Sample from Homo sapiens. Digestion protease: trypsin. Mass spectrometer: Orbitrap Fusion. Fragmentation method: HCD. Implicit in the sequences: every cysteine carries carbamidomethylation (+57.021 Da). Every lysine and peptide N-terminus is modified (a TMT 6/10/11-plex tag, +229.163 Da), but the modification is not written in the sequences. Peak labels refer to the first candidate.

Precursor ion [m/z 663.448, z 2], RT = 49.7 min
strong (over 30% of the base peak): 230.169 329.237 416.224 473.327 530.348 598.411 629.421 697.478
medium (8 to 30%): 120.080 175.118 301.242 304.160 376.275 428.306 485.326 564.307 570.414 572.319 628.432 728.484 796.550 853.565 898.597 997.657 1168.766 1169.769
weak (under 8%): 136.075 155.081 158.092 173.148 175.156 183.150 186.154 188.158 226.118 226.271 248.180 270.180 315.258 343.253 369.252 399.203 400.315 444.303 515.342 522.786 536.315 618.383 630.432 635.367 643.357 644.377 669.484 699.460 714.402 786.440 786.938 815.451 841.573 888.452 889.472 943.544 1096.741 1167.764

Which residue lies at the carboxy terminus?
Lysine, K.

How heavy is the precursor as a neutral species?
1324.881 Da, calculated as (m/z − 1.00728) × 2.

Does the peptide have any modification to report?
None to report.

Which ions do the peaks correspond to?
155.08 int. GP | 230.17 whole tag | 270.18 int. VGL | 301.24 a1 | 329.24 b1 | 376.28 y1 | 400.32 a2 | 428.31 b2 | 473.33 y2 | 485.33 b3 | 530.35 y3 | 570.41 a4 | 598.41 b4 | 629.42 y4 | 669.48 a5 | 697.48 b5 | 728.48 y5 | 796.55 b6 | 841.57 y6 | 853.57 b7 | 898.60 y7 | 997.66 y8

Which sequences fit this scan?
VVGLVVGPK
Certainty: high

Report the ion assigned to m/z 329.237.
The signal at m/z 329.237 is annotated b1: the first residue (V), charge 1+.